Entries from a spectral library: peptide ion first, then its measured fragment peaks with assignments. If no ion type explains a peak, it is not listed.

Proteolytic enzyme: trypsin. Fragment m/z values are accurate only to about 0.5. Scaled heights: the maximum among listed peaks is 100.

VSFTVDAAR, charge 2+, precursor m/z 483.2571
159.14[3] [a2]
175.13[3] [y1]
187.18[7] [b2]
246.31[4] [y2]
316.09[8] [b3-18]
390.38[22] [y7^2]
432.33[42] [y4]
433.50[4] [y4+i]
435.26[14] [b4]
474.42[100] [precursor-18^2]
506.39[3] [a5]
531.38[28] [y5]
534.36[13] [b5]
632.50[33] [y6]
633.41[3] [y6+i]
649.35[3] [b6]
779.43[53] [y7]
780.58[3] [y7+i]
866.59[8] [y8]
Confidence: almost certain, 99%

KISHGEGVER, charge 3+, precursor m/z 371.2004
175.28[8] [y1]
225.27[15] [b2-17]
304.28[17] [y2]
326.91[13] [b6^2]
355.00[88] [b7^2]
392.45[15] [y7^2]
403.27[4] [y3]
435.93[49] [y8^2]
460.46[52] [y4]
461.49[15] [y4+i]
466.33[6] [b4]
492.55[100] [y9^2]
589.42[5] [y5]
646.36[14] [y6]
Confidence: almost certain, 99%